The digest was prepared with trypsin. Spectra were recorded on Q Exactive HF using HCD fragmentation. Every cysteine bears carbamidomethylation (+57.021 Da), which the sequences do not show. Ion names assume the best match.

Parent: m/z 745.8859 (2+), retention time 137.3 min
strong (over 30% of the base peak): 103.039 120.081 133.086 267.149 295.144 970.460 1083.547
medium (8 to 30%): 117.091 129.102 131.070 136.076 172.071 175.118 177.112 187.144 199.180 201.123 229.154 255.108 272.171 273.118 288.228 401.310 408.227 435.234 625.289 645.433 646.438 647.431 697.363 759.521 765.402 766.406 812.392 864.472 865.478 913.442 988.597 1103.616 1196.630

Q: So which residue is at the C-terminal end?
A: Residue: arginine (R).

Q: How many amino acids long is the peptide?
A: The peptide is 12 residues long.

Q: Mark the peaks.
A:
m/z 175.12: y1+ +R
m/z 272.17: y2+ +P
m/z 435.23: y3+ +Y
m/z 697.36: y5+ +YV
m/z 812.39: y6+ +D
m/z 913.44: y7+ +T
m/z 970.46: y8+ +G
m/z 1083.55: y9+ +L
m/z 1196.63: y10+ +L
m/z 295.14: b2+ +FF
m/z 408.23: b3+ +L
m/z 267.15: a2+
m/z 120.08: immonium F
m/z 136.08: immonium Y

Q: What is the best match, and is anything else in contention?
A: FFLLGTDYVYPR
P(correct): 99%
Not ruled out: nothing close

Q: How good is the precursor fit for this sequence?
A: We calculate m/z 745.8876, so the error is -2.2 ppm.

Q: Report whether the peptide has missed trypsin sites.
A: Count: 0.

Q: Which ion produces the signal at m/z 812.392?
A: m/z 812.392 is assigned as y6+, that is, the last 6 residues (DYVYPR), charge 1+.